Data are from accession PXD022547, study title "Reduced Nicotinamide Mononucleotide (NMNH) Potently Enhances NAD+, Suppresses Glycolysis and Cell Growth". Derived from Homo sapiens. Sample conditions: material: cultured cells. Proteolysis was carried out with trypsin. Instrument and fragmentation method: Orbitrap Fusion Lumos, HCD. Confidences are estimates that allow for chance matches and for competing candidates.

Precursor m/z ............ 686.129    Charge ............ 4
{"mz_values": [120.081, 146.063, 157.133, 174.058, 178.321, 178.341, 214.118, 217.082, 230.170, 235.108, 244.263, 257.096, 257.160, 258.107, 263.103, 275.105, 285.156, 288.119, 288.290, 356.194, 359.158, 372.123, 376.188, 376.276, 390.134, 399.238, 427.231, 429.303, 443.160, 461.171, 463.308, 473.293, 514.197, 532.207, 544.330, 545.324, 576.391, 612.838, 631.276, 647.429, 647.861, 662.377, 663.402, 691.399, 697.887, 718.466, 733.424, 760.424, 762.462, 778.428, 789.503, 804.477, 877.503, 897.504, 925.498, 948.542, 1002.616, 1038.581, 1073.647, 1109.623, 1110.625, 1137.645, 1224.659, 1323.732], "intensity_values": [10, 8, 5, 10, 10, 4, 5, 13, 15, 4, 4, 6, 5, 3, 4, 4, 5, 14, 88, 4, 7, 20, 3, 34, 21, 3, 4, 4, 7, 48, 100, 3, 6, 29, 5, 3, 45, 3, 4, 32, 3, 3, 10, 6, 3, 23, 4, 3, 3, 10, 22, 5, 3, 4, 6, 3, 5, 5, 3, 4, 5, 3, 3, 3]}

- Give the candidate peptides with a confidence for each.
  [Acetyl]-MTDAAVSFAK[TMT6plex]DFLAGGVAAAISK[TMT6plex]
Chance of being right: 0.99

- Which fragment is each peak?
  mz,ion
120.08,imm F
146.06,a1
174.06,b1
214.12,internal-GGV
217.08,internal-TD
230.17,tag ion
235.11,internal-SF
257.10,b2-H2O
258.11,internal-DAA
263.10,internal-DF
275.11,b2
285.16,internal-AGGV
288.12,internal-TDA
359.16,internal-TDAA
372.12,b3-H2O
376.19,internal-DFL
376.28,y1
390.13,b3
429.30,internal-AK[TMT6plex]
443.16,b4-H2O
461.17,b4
463.31,y2
473.29,internal-K[TMT6plex]D
514.20,b5-H2O
532.21,b5
544.33,internal-AK[TMT6plex]D
576.39,y3
631.28,b6
647.43,y4
663.40,internal-SFAK[TMT6plex]
691.40,internal-FAK[TMT6plex]D
718.47,y5
789.50,y6
1002.62,y9
1073.65,y10

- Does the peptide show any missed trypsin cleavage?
  1 in total, after K10.

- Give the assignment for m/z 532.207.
  m/z 532.207 represents b5, namely the first 5 residues (MTDAA), charge 1+.

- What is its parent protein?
  ADP/ATP translocase 2 (SLC25A5, P05141), residues 1 to 23.